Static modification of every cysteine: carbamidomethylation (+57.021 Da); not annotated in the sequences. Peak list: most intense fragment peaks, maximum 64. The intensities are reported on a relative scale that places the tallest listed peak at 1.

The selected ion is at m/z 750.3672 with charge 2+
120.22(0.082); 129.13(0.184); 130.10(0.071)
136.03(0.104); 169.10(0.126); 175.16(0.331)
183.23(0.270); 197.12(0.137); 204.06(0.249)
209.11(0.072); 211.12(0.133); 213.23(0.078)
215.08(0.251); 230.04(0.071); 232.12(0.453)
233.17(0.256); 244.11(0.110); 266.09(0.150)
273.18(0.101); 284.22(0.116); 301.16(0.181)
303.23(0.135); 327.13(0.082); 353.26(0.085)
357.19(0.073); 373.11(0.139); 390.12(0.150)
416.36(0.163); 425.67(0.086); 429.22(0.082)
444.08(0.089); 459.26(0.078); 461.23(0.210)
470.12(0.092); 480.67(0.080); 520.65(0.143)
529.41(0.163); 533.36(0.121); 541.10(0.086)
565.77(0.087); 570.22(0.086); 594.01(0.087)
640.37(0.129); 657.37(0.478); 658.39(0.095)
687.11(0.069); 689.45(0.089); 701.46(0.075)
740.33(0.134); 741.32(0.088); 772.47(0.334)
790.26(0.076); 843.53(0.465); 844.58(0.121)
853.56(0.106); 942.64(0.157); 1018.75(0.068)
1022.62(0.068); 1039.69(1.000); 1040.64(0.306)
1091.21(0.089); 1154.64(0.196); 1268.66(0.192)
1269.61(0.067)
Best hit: ACNDPVADQLLQR
Conf.: 99%
Also possible: none close
Modifications: only the fixed ones
Chemical formula: C61H102N20O22S
Error: +0.0 ppm
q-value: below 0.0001
From protein: Acyl-acyl-carrier protein desaturase DesA1 (des, I7FL78)
Location: 181-193
Precursor neutral mass: 1498.720 Da
Stretches of unproven order: A1-C2, D8-Q9
Fragment matches: y9 at 1039.69, y5 or b6 at 657.37, y7 at 843.53, b2 at 232.12, y6 at 772.47, y1 at 175.16, y9 13C at 1040.64, a2 at 204.06, b4 at 461.23, y10 at 1154.64, y11 at 1268.66, y4 at 529.41, y3 at 416.36, y8 at 942.64, y9++ at 520.65, y2 at 303.23, b6-NH3 or y5-NH3 at 640.37, y7 13C at 844.58, b4-NH3 at 444.08, y9-NH3 at 1022.62, y11 13C at 1269.61

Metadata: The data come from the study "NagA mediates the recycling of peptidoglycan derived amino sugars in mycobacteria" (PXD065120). The sample was sourced from Mycolicibacterium smegmatis. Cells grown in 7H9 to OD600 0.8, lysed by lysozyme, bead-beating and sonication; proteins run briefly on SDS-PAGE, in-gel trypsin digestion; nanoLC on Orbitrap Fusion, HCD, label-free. The sample: material: whole cells; medium: Middlebrook 7H9; time: mid-exponential phase (OD600 0.8); genotype: nagA deletion mutant. The protease used was trypsin. Acquisition was done on Orbitrap Fusion. Fragment masses are of low resolution, good to about 0.5 m/z.